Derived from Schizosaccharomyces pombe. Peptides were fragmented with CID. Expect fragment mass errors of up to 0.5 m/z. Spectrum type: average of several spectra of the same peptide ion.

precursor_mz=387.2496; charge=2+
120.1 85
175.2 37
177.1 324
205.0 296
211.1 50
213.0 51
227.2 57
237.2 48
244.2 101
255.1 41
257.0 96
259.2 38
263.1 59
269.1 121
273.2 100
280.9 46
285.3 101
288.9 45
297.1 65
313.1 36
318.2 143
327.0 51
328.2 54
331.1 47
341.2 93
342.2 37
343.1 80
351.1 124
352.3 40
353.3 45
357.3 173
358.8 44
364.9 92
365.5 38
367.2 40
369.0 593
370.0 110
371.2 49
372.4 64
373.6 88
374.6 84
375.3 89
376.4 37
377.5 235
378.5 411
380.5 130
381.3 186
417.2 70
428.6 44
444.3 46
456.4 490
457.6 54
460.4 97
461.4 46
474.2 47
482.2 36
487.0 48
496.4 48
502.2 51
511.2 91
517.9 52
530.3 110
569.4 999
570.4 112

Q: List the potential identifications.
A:
- GFIVLPK (strong)

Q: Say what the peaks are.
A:
y2	244.2
y3	357.3
y4	456.4
y5	569.4
y5^2+	285.3
b2	205.0
b3	318.2
b4	417.2
b5	530.3
y2-NH3	227.2
a2	177.1
precursor-H2O^2+	378.5
F immonium	120.1
y5 iso1	570.4

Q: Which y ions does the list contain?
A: y2, y3, y4 and y5.

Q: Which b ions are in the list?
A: b2, b3, b4 and b5.

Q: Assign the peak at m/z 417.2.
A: m/z 417.2: b4, the first 4 residues (GFIV), charge 1+.

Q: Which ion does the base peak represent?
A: m/z 569.4 = y5; the last 5 residues (IVLPK), charge 1+.